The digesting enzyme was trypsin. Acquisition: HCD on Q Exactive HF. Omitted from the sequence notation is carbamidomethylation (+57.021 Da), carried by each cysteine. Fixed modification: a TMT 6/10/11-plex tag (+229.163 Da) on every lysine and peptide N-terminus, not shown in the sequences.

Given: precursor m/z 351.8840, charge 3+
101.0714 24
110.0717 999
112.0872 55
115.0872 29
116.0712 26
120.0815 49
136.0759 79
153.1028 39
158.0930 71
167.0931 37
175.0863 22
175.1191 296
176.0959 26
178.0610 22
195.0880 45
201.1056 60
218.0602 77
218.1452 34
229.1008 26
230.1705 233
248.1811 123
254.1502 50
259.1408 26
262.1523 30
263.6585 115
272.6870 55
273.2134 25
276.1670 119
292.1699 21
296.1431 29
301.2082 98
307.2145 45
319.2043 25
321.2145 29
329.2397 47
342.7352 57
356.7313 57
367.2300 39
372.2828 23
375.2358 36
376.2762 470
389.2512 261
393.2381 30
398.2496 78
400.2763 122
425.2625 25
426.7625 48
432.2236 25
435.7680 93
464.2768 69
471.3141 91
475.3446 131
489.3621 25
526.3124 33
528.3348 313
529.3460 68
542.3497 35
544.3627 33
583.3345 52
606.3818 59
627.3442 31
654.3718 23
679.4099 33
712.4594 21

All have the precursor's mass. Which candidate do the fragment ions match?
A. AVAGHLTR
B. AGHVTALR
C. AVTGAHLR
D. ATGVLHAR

A, that is, AVAGHLTR. The matched b and y ions number 12 for A, 2 for B, 5 for C and 2 for D.

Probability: 99%
Fragment matches: imm H (110.0717) | imm R-NH3 (112.0872) | y1-NH3+ (158.0930) | internal GH-CO (167.0931) | y1+ (175.1191) | internal GH (195.0880) | whole tag (230.1705) | y2-NH3+ (259.1408) | y4++ (263.6585) | a1+ (273.2134) | y2+ (276.1670) | y5++ (292.1699) | b1+ (301.2082) | a2+ (372.2828) | y3+ (389.2512) | b2+ (400.2763) | b3+ (471.3141) | y4+ (526.3124) | b4+ (528.3348) | y5+ (583.3345) | y6+ (654.3718)